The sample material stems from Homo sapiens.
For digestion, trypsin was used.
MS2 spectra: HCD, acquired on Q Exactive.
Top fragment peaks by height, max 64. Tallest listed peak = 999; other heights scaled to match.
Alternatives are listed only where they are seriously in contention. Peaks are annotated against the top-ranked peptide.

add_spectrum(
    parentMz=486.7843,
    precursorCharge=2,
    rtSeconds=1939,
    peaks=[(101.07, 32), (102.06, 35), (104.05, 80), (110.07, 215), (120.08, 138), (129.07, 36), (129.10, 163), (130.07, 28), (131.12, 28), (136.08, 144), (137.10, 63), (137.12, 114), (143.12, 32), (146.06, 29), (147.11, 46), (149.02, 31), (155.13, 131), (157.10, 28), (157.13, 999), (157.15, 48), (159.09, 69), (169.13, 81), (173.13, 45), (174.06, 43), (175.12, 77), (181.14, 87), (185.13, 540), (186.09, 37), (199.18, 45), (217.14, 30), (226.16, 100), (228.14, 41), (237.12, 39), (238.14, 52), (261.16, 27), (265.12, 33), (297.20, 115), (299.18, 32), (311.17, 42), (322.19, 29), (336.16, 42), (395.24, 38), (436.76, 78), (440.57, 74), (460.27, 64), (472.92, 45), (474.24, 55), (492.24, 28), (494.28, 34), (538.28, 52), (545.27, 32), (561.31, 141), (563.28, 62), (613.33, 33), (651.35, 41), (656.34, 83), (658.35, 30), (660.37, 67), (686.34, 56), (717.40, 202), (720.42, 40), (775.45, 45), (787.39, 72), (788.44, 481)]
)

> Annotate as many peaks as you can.
155.13 → y1
226.16 → y2
297.20 → y3
460.27 → y4
561.31 → y5
717.40 → y7
788.44 → y8
185.13 → b2
137.12 → y1-H2O
658.35 → b7-H2O
157.13 → a2
101.07 → int(AG-CO)
129.07 → int(AG)
129.10 → int(GV-CO)
157.10 → int(GV)
228.14 → int(AGV)
237.12 → int(TY-CO)
265.12 → int(TY)
336.16 → int(TYA)
136.08 → immonium Y

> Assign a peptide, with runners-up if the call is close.
#1 ALAGVTYAAK[Label:13C(6)15N(2)] 99%

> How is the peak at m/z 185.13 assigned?
m/z 185.13 is identified as b2, representing the first 2 residues (AL), charge 1+.

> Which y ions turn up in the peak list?
y1, y2, y3, y4, y5, y7 and y8.

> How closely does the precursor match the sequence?
The m/z should be 486.7838 in theory, so the error is +0.9 ppm.

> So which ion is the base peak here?
The ion observed at m/z 157.13 is a2. It represents the first 2 residues (AL), charge 1+, minus CO.